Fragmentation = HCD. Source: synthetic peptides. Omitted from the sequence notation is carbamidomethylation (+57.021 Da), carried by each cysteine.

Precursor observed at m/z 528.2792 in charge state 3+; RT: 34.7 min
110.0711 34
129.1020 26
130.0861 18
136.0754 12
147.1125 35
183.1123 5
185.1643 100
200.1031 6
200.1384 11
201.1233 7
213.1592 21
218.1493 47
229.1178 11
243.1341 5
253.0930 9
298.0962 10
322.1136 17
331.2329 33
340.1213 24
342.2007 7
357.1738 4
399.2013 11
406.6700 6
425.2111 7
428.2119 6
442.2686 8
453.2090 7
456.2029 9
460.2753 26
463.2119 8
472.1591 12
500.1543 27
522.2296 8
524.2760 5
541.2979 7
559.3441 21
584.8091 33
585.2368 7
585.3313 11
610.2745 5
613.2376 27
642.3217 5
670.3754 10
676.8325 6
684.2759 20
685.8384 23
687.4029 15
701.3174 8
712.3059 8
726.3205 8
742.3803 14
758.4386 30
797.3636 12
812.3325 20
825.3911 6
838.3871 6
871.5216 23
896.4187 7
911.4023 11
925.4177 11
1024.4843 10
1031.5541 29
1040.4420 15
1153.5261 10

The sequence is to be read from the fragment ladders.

At charge 3+, a precursor m/z of 528.2792 gives a neutral mass of 1581.816 Da.

Starting from water plus a proton (19.018), the y series reads from the C-terminus:
y1 147.1125: +128.0947 = K
y2 218.1493: +71.0368 = A
y3 331.2329: +113.0836 = L/I
y4 460.2753: +129.0424 = E
y5 559.3441: +99.0688 = V
y6 687.4029: +128.0588 = Q
y7 758.4386: +71.0357 = A
y8 871.5216: +113.0830 = L/I
y9 1031.5541: +160.0325 = C(+57.02)
Step from the last y ion to MH+: 551.27 = a gap (residues unknown)

The b ions, taken from the N-terminus, build up from a proton (1.007):
b2 213.1592: +212.1519 = a gap, perhaps L/I + V
b? 712.3059: +499.1467 = a gap (residues unknown)
b? 825.3911: +113.0852 = L/I
b? 896.4187: +71.0276 = A
b? 1024.4843: +128.0656 = Q

Across the two ladders, b 213.1592 to the complement of y 1031.5541: 339.12 = a gap (residues unknown)

Together the steps give {212.1519}{339.12}CLAQVELAK, with each open stretch written as its mass. L = Leu or Ile.

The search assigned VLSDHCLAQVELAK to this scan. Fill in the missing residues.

VL accounts for the 212.1519 gap (calc. 212.152).
SDH accounts for the 339.12 gap (calc. 339.118).
Calculated mass 1581.818 Da; observed 1581.816 Da.

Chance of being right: 0.99
Ion assignments:
| m/z | ion |
|---|---|
| 110.0711 | immonium H |
| 129.1020 | y1-H2O |
| 130.0861 | y1-NH3 |
| 147.1125 | y1 |
| 185.1643 | a2 |
| 200.1031 | int(AQ) |
| 200.1384 | y2-H2O |
| 201.1233 | y2-NH3 |
| 213.1592 | b2 |
| 218.1493 | y2 |
| 229.1178 | int(VE) |
| 243.1341 | int(EL) |
| 253.0930 | int(DH) |
| 298.0962 | int(HC) |
| 322.1136 | int(SDH-H2O) |
| 331.2329 | y3 |
| 340.1213 | int(SDH) |
| 342.2007 | int(VEL) |
| 357.1738 | int(QVE) |
| 428.2119 | int(AQVE) |
| 442.2686 | y4-H2O |
| 453.2090 | int(LSDH) |
| 460.2753 | y4 |
| 500.1543 | int(SDHC) |
| 559.3441 | y5 |
| 584.8091 | y10^2+ |
| 642.3217 | y11^2+ |
| 670.3754 | y6-NH3 |
| 676.8325 | y12-H2O^2+ |
| 685.8384 | y12^2+ |
| 687.4029 | y6 |
| 712.3059 | b6 |
| 742.3803 | y13^2+ |
| 758.4386 | y7 |
| 825.3911 | b7 |
| 871.5216 | y8 |
| 896.4187 | b8 |
| 1024.4843 | b9 |
| 1031.5541 | y9 |